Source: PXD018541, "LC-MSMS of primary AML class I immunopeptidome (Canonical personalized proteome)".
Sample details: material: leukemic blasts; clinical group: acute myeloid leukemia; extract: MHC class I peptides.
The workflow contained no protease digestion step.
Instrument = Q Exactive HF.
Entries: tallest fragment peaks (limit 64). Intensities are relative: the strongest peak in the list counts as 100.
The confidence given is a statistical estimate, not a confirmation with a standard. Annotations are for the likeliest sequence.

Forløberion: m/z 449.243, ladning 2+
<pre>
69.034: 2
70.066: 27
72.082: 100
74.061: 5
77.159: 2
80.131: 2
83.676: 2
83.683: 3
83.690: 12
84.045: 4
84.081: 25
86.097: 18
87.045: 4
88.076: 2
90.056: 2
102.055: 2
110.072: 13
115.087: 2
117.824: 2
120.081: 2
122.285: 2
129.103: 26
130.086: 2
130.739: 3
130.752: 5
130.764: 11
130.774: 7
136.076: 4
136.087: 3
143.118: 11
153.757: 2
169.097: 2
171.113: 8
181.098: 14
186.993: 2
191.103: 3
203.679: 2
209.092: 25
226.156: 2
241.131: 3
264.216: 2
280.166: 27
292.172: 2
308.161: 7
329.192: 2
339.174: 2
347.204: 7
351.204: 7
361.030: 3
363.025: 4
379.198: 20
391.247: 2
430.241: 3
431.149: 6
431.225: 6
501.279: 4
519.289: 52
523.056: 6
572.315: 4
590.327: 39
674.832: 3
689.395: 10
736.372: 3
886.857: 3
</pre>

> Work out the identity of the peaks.
70.07: P immonium, 72.08: V immonium, 74.06: T immonium, 84.05: a1, 90.06: y1, 143.12: internal-VA-CO, 171.11: internal-VA, 181.10: a2, 191.10: y2, 209.09: b2, 280.17: a3, 308.16: b3, 329.19: y3-H2O, 347.20: y3, 351.20: a4, 379.20: b4, 430.24: y4-H2O, 431.23: y4-NH3, 501.28: y5-H2O, 519.29: y5, 572.32: y6-H2O, 590.33: y6, 689.40: y7

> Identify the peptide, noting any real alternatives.
1) [-17.0265]-QPVAATRTA (0.99)

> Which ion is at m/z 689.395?
The ion y7 accounts for m/z 689.395: the last 7 residues (VAATRTA), charge 1+.

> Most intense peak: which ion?
m/z 72.082 is V immonium: the immonium ion of valine.

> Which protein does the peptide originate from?
Myeloperoxidase (MPO, P05164), residues 104 to 112.